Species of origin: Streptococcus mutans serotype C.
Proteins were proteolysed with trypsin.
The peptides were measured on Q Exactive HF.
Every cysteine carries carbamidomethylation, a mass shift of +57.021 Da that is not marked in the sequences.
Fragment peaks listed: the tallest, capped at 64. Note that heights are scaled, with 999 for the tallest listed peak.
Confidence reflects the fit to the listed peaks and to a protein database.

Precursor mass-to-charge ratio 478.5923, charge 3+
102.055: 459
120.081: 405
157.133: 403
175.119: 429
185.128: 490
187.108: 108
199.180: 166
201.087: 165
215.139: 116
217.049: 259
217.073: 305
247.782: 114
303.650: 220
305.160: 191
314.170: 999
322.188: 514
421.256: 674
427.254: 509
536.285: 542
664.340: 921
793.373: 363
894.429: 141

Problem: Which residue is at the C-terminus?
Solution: Arginine (R).

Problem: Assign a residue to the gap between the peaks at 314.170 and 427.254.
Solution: The peaks are 113.084 apart, matching leucine or isoleucine (L/I) with residue mass 113.084.

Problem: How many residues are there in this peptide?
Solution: Number of residues: 13.

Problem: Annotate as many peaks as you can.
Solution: 175.119 = y1 +R, 322.188 = y2 +F, 421.256 = y3 +V, 536.285 = y4 +N(deam), 664.340 = y6 +GA, 894.429 = y8 +TE, 185.128 = b2 +IA, 314.170 = b3 +E, 427.254 = b4 +L, 305.160 = y2-NH3, 157.133 = a2, 201.087 = internal AE, 215.139 = internal IT, 102.055 = immonium E, 120.081 = immonium F

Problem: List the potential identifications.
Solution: IAELITEGAN(deam)VFR, 99%

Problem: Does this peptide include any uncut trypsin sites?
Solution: The peptide contains none.

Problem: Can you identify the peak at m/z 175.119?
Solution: The peak at m/z 175.119 comes from y1, that is, the last residue (R), charge 1+.

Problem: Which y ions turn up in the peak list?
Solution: y1, y2, y3, y4, y6 and y8.